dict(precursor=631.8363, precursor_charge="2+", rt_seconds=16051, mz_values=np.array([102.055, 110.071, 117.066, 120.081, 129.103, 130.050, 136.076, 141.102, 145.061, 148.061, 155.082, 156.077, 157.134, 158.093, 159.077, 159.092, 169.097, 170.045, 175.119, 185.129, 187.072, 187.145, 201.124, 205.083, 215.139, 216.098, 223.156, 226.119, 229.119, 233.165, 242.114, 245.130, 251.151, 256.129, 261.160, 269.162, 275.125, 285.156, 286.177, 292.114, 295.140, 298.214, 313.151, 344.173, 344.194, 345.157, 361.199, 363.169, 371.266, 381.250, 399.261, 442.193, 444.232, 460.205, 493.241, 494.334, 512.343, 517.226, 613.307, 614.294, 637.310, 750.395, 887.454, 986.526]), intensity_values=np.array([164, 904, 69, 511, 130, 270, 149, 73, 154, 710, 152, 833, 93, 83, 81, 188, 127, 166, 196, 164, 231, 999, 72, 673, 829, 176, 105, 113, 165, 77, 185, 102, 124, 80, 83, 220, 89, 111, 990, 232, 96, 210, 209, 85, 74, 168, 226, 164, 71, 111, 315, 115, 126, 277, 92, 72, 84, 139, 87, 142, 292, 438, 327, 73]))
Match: TLALLFSGPASGE
Chance of being right: 99%
Could also be: none close
Formula: C57H91N13O19; Calculated mass: 1261.6554 Da; Precursor mass error: +2.1 ppm; Precursor neutral mass: 1261.658 Da
Labelled peaks: 148.061 y(1), 205.083 y(2), 292.114 y(3), 460.205 y(5), 517.226 y(6), 215.139 b(2), 286.177 b(3), 399.261 b(4), 512.343 b(5), 130.050 y(1)-H2O, 187.072 y(2)-H2O, 442.193 y(5)-H2O, 381.250 b(4)-H2O, 494.334 b(5)-H2O, 187.145 a(2), 371.266 a(4), 117.066 int. SG-CO, 141.102 int. PA-CO, 145.061 int. SG, 155.082 int. GP, 157.134 int. LA-CO, 159.077 int. AS, 169.097 int. PA, 185.129 int. LA, 216.098 int. ASG, 226.119 int. GPA, 233.165 int. LF-CO, 242.114 int. SGP, 256.129 int. PAS, 261.160 int. LF, 298.214 int. LAL, 313.151 int. SGPA, 102.055 Imm-E, 120.081 Imm-F

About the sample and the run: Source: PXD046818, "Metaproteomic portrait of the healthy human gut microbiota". The sample: organism: human gut metagenome; material: feces; clinical group: healthy. Proteolytic enzyme: trypsin. Fragmentation by HCD; spectra measured on orbitrap.